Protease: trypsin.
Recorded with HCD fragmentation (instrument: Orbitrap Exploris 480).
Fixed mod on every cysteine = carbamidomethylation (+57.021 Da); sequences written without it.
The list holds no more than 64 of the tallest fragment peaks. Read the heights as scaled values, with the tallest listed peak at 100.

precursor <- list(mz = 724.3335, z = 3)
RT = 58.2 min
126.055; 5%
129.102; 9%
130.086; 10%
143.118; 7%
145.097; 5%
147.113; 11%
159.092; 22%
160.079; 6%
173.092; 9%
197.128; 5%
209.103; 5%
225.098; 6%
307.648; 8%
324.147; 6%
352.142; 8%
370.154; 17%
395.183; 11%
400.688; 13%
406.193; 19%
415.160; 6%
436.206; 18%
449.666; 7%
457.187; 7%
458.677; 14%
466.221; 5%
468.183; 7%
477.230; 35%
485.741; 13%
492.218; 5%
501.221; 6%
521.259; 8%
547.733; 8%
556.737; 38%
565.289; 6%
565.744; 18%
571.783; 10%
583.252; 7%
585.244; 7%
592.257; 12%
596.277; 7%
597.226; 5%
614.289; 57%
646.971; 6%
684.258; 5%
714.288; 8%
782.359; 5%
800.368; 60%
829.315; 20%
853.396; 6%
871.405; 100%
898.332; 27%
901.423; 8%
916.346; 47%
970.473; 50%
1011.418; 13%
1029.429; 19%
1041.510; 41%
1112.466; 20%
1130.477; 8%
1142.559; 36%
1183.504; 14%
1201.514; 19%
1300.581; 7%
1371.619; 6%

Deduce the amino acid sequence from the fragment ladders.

For the precursor at m/z 724.3335 in charge state 3+, the neutral mass is 2169.979 Da.

We read the y series from the C-terminus, starting from water plus a proton (19.018):
y1 147.113: +128.095 = K
y? 406.193: +259.080 = possibly C(+57.02) + V, or M + Q
y? 477.230: +71.037 = A
y? 614.289: +137.059 = H
y? 800.368: +186.079 = W
y? 871.405: +71.037 = A
y? 970.473: +99.068 = V
y? 1041.510: +71.037 = A
y? 1142.559: +101.049 = T
From the final y ion to the whole peptide (MH+): 1028.43 = an unread stretch

With a proton (1.007) as the starting point, the b ladder from the N-terminus reads:
b? 370.154: +369.147 = an unread stretch
b? 457.187: +87.033 = S
b? 585.244: +128.057 = Q
b? 714.288: +129.044 = E
b? 829.315: +115.027 = D
b? 916.346: +87.031 = S
b? 1029.429: +113.083 = L/I
b? 1130.477: +101.048 = T
b? 1201.514: +71.037 = A
b? 1300.581: +99.067 = V
b? 1371.619: +71.038 = A

That gives [369.147]SQEDSLTAVAWHA[259.080]K; these steps do not settle the rest. I and L are not distinguished.

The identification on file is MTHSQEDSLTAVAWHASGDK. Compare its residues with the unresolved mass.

Gap 369.147 -> MTH (369.147)
Gap 259.080 -> SGD (259.080)
Total: 2169.975 Da calculated, 2169.979 Da from the precursor.

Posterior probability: 99%
Fragment assignments: y1 at 147.113, y4 at 406.193, y5 at 477.230, y6 at 614.289, y6 2+ at 307.648, y7 at 800.368, y7 2+ at 400.688, y8 at 871.405, y8 2+ at 436.206, y9 at 970.473, y9 2+ at 485.741, y10 at 1041.510, y10 2+ at 521.259, y11 at 1142.559, y11 2+ at 571.783, y17 2+ at 901.423, y18 3+ at 646.971, b3 at 370.154, b4 at 457.187, b5 at 585.244, b6 at 714.288, b7 at 829.315, b7 2+ at 415.160, b8 at 916.346, b8 2+ at 458.677, b9 at 1029.429, b10 at 1130.477, b10 2+ at 565.744, b11 at 1201.514, b12 at 1300.581, b13 at 1371.619, y1-H2O at 129.102, y1-NH3 at 130.086, y6-H2O at 596.277, y7-H2O at 782.359, y8-H2O at 853.396, b3-H2O at 352.142, b8-H2O at 898.332, b9-H2O at 1011.418, b10-H2O at 1112.466, b10-H2O 2+ at 556.737, b11-H2O at 1183.504, b11-H2O 2+ at 592.257, internal-TA-CO at 145.097, internal-TA at 173.092, internal-HA at 209.103, internal-HS at 225.098, internal-WH at 324.147, internal-AWH at 395.183, internal-AWHA at 466.221, imm(W) at 159.092